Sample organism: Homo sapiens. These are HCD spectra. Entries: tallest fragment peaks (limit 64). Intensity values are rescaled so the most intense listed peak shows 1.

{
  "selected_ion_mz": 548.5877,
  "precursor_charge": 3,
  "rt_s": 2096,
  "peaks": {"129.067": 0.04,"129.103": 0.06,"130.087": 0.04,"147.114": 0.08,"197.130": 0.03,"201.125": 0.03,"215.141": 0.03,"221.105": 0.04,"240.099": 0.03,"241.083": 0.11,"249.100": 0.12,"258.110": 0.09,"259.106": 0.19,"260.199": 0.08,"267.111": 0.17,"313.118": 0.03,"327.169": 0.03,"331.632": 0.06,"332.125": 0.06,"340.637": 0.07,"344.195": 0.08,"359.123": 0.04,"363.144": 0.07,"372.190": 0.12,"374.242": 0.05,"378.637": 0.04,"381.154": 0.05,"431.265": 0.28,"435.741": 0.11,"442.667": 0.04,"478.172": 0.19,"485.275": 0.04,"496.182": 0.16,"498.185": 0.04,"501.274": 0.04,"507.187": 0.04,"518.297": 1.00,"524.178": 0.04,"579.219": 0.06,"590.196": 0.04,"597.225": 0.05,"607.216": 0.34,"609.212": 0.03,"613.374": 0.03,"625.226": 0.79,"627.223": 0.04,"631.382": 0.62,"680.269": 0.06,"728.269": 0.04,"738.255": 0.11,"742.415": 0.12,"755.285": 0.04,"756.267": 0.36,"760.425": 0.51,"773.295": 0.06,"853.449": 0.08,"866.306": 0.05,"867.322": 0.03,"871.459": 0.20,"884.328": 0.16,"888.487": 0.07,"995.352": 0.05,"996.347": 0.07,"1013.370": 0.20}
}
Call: Q[Deamidated]HNDEMQELSGNIK, near certain
PTMs: deamidation on Q1 | Formula: C66H106N20O27S | Mass error: +9.5 ppm | Share of listed intensity explained: 85% | Bonds covered: 12 of 13 | From protein: Coiled-coil domain-containing protein 102B (CCDC102B, Q68D86) | Location: 319-332 | Order not shown by the fragments: Q1-H2
Annotated peaks: 129.103 [y1-H2O] | 130.087 [y1-NH3] | 147.114 [y1] | 201.125 [internal LS] | 240.099 [internal QE-H2O] | 249.100 [b2-H2O] | 258.110 [internal QE] | 259.106 [internal SGN] | 260.199 [y2] | 267.111 [b2] | 313.118 [b5^2+] | 359.123 [internal NDE] | 363.144 [b3-H2O] | 372.190 [internal LSGN] | 374.242 [y3] | 378.637 [b6^2+] | 381.154 [b3] | 431.265 [y4] | 435.741 [y8-H2O^2+] | 442.667 [b7^2+] | 478.172 [b4-H2O] | 496.182 [b4] | 498.185 [b8-H2O^2+] | 501.274 [y5-NH3] | 507.187 [b8^2+] | 518.297 [y5] | 607.216 [b5-H2O] | 613.374 [y6-H2O] | 625.226 [b5] | 631.382 [y6] | 728.269 [a6] | 738.255 [b6-H2O] | 742.415 [y7-H2O] | 756.267 [b6] | 760.425 [y7] | 871.459 [y8-NH3] | 884.328 [b7] | 888.487 [y8] | 995.352 [b8-H2O] | 996.347 [b8-NH3] | 1013.370 [b8]